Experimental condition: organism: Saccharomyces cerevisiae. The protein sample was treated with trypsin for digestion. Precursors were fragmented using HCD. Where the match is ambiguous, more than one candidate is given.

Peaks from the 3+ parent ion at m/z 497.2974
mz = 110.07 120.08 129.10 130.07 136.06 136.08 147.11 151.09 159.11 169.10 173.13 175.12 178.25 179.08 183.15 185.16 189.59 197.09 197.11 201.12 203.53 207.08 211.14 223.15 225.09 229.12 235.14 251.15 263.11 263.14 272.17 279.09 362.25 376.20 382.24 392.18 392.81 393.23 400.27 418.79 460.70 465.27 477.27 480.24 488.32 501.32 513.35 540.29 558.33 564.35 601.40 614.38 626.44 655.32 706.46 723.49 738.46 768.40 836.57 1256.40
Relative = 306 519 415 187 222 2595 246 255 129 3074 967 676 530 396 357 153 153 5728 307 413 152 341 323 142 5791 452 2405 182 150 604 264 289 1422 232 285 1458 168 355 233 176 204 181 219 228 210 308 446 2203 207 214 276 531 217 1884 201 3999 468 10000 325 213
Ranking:
1. YVLDYLPIIKPR (confidence 99%)
Modifications: none
Molecular formula: C73H116N16O17
Calculated mass: 1488.8704 Da
Precursor mass error: -0.0 ppm
Explained intensity: 28%
Order not fixed by the main ion series: Y1-V2, L3-Y5
What each peak is: y6 at 723.49 | Y immonium at 136.08 | a2 at 235.14 | int(LDY) at 392.18 | y6^2 at 362.25 | y1 at 175.12 | b2 at 263.14 | y10^2 at 614.38 | y4 at 513.35 | y7 at 836.57 | y2 at 272.17 | y3 at 400.27 | y5 at 626.44 | y6-17 at 706.46 | y7^2 at 418.79